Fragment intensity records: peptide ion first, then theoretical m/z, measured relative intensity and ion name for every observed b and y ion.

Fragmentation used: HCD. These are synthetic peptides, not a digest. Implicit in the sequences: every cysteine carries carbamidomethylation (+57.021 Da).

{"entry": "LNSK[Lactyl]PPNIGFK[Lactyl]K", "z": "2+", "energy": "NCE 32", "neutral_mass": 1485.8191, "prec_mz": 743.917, "masses": [147.113,228.134,315.166,347.229,355.198,438.253,486.779,494.297,497.272,515.282,551.319,664.403,709.388,778.446,875.499,972.551,993.536,1172.667,1259.699,1340.721], "heights": [8,31,12,10,3,1,17,2,8,9,8,5,2,5,16,100,1,4,3,1], "assignment": ["y1","b2","b3","y2","b6²⁺","y7²⁺","y8²⁺","y3","b9²⁺","b4","y4","y5","b6","y6","y7","y8","b9","y9","y10","b11"]}

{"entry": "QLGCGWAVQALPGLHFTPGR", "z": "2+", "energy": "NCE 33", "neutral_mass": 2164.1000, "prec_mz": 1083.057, "masses": [175.119,242.150,299.171,329.193,430.241,714.368,773.340,884.474,981.526,1094.611,1165.648,1293.706,1392.775,1463.812], "heights": [11,12,5,29,11,10,9,7,100,32,26,42,26,31], "assignment": ["y1","b2","b3","y3","y4","y6","b7","y8","y9","y10","y11","y12","y13","y14"]}

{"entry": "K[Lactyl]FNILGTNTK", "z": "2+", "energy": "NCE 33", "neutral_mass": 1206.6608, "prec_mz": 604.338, "masses": [147.113,248.160,348.192,362.203,462.235,463.251,520.273,575.319,633.357,688.403,745.424,746.441,846.472,860.484,1007.552], "heights": [10,14,46,20,68,18,84,19,94,1,1,36,1,100,41], "assignment": ["y1","y2","b2","y3","b3","y4","y5","b4","y6","b5","b6","y7","b7","y8","y9"]}

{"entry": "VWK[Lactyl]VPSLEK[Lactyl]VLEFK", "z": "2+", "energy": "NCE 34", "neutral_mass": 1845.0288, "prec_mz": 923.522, "masses": [147.113,286.155,294.181,423.224,486.271,536.308,585.340,631.356,635.376,835.492,964.535,1077.619,1164.651,1261.704,1360.772,1560.888], "heights": [7,25,10,4,100,9,6,4,7,7,4,3,4,84,18,4], "assignment": ["y1","b2","y2","y3","b3","y4","b4","y10²⁺","y5","y6","y7","y8","y9","y10","y11","y12"]}

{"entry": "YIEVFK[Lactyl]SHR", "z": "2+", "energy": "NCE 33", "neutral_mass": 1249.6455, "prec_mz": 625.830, "masses": [175.119,277.155,312.178,373.701,399.210,406.197,423.235,487.756,505.266,544.298,599.326,746.394,845.463,939.482,974.505,1087.589], "heights": [14,30,4,7,14,18,4,6,3,5,16,51,40,1,100,7], "assignment": ["y1","b2","y2","y5²⁺","y3","b3","y6²⁺","y7²⁺","b4","y8²⁺","y4","y5","y6","b7","y7","y8"]}

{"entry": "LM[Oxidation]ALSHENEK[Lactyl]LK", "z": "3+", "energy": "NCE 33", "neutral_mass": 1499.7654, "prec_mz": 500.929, "masses": [147.113,260.197,261.127,332.164,335.173,460.313,485.254,528.770,585.312,589.356,620.830,669.339,694.348,703.398,832.441,969.500,1056.532,1169.616], "heights": [100,51,13,11,2,8,25,33,13,4,38,3,19,19,26,14,22,5], "assignment": ["y1","y2","b2","b3","b6²⁺","y3","y7²⁺","y8²⁺","y9²⁺","y4","y10²⁺","b6","y11²⁺","y5","y6","y7","y8","y9"]}

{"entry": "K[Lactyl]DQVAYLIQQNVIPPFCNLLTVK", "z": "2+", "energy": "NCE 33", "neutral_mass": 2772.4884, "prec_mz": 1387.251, "masses": [316.150,444.209,777.378,890.462,1003.546], "heights": [56,100,41,73,45], "assignment": ["b2","b3","b6","b7","b8"]}

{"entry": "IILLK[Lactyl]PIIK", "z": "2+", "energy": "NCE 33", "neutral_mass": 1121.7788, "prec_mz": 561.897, "masses": [147.113,227.175,260.197,335.729,340.259,392.271,448.813,470.334,670.450,750.512,783.534,896.618,1009.702], "heights": [8,62,12,1,10,5,5,86,44,4,36,100,8], "assignment": ["y1","b2","y2","y5²⁺","b3","y6²⁺","y7²⁺","y4","y5","b6","y6","y7","y8"]}

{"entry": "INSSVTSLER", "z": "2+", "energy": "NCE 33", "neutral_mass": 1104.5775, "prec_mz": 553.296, "masses": [175.119,228.134,304.162,315.166,402.198,501.267,602.314,878.458,992.501], "heights": [100,18,12,46,41,23,22,17,22], "assignment": ["y1","b2","y2","b3","b4","b5","b6","y8","y9"]}

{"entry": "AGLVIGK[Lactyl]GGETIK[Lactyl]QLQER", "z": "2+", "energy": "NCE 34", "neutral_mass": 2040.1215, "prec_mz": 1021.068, "masses": [175.119,242.150,304.162,341.218,432.220,454.302,511.324,545.304,673.363,711.440,873.479,986.563,1087.611,1216.653,1273.675,1330.696,1530.812,1587.834,1700.918], "heights": [20,78,10,46,17,7,3,19,22,3,32,14,23,7,26,100,16,81,27], "assignment": ["y1","b3","y2","b4","y3","b5","b6","y4","y5","b7","y6","y7","y8","y9","y10","y11","y12","y13","y14"]}

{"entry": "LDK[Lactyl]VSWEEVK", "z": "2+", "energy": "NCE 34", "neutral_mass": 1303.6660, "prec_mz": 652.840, "masses": [147.113,229.118,246.181,375.224,429.234,504.266,690.346,777.378,876.446,1076.562,1191.589], "heights": [44,22,23,10,65,19,14,100,52,18,21], "assignment": ["y1","b2","y2","y3","b3","y4","y5","y6","y7","y8","y9"]}

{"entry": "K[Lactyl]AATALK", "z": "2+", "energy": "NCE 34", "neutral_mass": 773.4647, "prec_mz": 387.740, "masses": [147.113,258.145,260.197,272.160,331.234,432.282], "heights": [100,9,54,50,70,11], "assignment": ["y1","b5²⁺","y2","b2","y3","y4"]}